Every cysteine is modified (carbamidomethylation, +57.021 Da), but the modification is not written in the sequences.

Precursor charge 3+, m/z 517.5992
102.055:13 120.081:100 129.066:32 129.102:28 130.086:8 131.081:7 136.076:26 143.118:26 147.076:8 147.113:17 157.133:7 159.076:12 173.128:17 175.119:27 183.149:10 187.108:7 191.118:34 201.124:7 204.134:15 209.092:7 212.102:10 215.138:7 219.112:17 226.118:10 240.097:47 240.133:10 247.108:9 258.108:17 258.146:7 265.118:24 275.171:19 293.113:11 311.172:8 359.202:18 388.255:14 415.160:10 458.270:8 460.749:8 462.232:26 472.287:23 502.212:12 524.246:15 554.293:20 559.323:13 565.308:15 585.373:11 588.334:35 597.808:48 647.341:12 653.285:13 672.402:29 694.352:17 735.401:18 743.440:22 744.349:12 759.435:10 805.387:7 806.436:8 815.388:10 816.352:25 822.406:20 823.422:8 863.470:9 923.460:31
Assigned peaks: 175.119 = y1 +R, 565.308 = y4 +FKD, 694.352 = y5 +E, 822.406 = y6 +Q, 923.460 = y7 +T, 462.232 = y7^2+, 554.293 = y9^2+ +AL, 597.808 = y10^2+ +S, 647.341 = y11^2+ +V, 258.108 = b2 +EQ, 805.387 = y6-NH3, 240.097 = b2-H2O, 102.055 = a1, 240.133 = internal-VSA-H2O, 258.146 = internal-VSA, 120.081 = imm F
Peptide: EQVSALTQEFKDR
ID confidence: high
Chemical formula: C66H107N19O24
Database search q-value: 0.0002
From protein: Citrate synthase (AXG93_4776s1100, A0A176VS79)
Species: Marchantia polymorpha
Precursor neutral mass: 1549.776 Da
Order taken from the database: E1-Q2, A5-L6, F10-D12

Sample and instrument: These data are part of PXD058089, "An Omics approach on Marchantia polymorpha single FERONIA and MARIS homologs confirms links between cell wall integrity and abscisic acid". Sample origin: Marchantia polymorpha. Sample details: run type: fraction series; material: thallus with rhizoids; pooled conditions: Tak-1, Tak-2, Mpfer-1, Mpmri-1; extract: strong cation exchange fractionation; fraction: SCX fraction 6. Cleavage enzyme: trypsin. Recorded with HCD fragmentation (instrument: Q Exactive Plus).